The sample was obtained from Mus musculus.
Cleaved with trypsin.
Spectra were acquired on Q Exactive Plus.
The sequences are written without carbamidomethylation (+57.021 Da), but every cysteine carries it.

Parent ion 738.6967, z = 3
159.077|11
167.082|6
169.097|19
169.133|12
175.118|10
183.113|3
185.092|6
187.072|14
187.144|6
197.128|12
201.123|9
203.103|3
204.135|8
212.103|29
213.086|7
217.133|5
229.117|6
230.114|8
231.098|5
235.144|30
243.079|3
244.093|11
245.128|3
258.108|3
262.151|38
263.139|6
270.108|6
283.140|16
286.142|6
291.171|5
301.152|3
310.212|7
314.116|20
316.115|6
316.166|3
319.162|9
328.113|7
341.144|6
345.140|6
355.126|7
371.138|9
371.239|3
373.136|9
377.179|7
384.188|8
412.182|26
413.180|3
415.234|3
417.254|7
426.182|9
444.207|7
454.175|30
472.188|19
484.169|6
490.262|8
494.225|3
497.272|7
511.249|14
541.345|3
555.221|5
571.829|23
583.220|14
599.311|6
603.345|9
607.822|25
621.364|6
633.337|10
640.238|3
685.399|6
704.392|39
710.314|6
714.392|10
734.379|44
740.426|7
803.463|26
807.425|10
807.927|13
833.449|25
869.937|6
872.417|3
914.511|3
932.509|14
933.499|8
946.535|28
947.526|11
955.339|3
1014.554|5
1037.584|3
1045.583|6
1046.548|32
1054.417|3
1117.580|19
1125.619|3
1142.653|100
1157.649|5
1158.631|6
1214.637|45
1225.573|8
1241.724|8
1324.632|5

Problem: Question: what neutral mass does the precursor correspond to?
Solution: It comes to 2213.068 Da, via (m/z − 1.00728) × 3.

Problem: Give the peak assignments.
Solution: 417.254 -> y3, 633.337 -> y5, 734.379 -> y6, 833.449 -> y7, 946.535 -> y8, 1045.583 -> y9, 1142.653 -> y10, 571.829 -> y10++, 1241.724 -> y11, 621.364 -> y11++, 714.392 -> y13++, 807.425 -> y15++, 243.079 -> b2, 314.116 -> b3, 371.138 -> b4, 472.188 -> b5, 1125.619 -> y10-NH3, 454.175 -> b5-H2O, 583.220 -> b6-H2O, 640.238 -> b7-H2O, 955.339 -> b10-H2O, 1054.417 -> b11-H2O, 212.103 -> internal AGT-H2O, 230.114 -> internal AGT, 244.093 -> internal GEG, 286.142 -> internal GEV, 310.212 -> internal PVL, 316.115 -> internal EGE, 345.140 -> internal GTEG, 373.136 -> internal EGEG, 807.927 -> y15++ 13C

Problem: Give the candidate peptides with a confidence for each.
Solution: [Gln->pyro-Glu]-QMAGTEGEGEVPVLVTSENRK
Reliability: near certain
Runners-up: none close

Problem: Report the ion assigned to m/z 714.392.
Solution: Assignment for m/z 714.392: y13++, i.e. the last 13 residues (GEVPVLVTSENRK), charge 2+.

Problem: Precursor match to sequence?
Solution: Calc. m/z 738.6951, error +2.2 ppm.

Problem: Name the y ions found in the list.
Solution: y3, y5, y6, y7, y8, y9, y10, y11, y13 and y15.